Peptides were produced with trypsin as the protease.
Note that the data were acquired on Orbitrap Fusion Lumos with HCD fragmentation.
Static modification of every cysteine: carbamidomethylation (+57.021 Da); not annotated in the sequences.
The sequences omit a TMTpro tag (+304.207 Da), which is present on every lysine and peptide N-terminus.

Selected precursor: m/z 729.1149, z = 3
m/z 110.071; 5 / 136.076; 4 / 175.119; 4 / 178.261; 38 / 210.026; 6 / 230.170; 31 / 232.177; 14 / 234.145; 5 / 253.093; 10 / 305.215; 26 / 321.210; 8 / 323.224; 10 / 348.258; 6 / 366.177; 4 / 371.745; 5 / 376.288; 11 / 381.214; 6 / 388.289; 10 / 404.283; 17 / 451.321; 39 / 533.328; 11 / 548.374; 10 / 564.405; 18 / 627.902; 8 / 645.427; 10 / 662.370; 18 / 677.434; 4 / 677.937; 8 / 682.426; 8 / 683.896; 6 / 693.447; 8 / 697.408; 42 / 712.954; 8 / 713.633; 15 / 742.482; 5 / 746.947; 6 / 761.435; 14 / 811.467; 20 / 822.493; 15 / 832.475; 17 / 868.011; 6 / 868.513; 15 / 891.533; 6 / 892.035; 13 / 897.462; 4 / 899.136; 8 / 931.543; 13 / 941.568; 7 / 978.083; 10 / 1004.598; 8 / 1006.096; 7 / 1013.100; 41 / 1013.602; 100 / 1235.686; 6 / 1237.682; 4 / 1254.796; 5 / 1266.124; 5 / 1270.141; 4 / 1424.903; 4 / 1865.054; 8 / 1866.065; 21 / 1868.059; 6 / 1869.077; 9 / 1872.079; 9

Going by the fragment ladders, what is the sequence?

A precursor at m/z 729.1149 with charge 3+ means a neutral mass of 2184.323 Da.

y series, C-terminal end first, starting from the mass of water plus a proton (19.018):
y1 451.321: +432.303 = K(+304.21)
y2 564.405: +113.084 = L/I
y3 693.447: +129.042 = E
y4 822.493: +129.046 = E
y5 1254.796: +432.303 = K(+304.21)
y7 1424.903: +170.107 = a mass that would fit A + V, or G + L/I
Last y ion to MH+: 760.43 = residues left unassigned

We read the b series from the N-terminus, starting from a proton (1.007):
b1 404.283: +403.276 = V with the terminal +304.21
b2 533.328: +129.045 = E
b3 662.370: +129.042 = E
b4 761.435: +99.065 = V
b5 832.475: +71.040 = A
b6 931.543: +99.068 = V

With a calculated mass of 2184.319 Da, VEEVAVKEEIK is the matched peptide. The masses do not tell L from I, so that choice is not read from the ladders.

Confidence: 0.99
Marked peaks: 451.321 (y1 +K), 564.405 (y2 +I), 693.447 (y3 +E), 822.493 (y4 +E), 1254.796 (y5 +K), 627.902 (y5^2), 677.434 (y6^2 +V), 1424.903 (y7 +A), 712.954 (y7^2), 891.533 (y10^2 +EEV), 404.283 (b1 +V), 533.328 (b2 +E), 662.370 (b3 +E), 761.435 (b4 +V), 832.475 (b5 +A), 931.543 (b6 +V), 682.426 (b7^2 +K), 746.947 (b8^2 +E), 811.467 (b9^2 +E), 868.011 (b10^2 +I), 376.288 (a1), 305.215 (whole tag)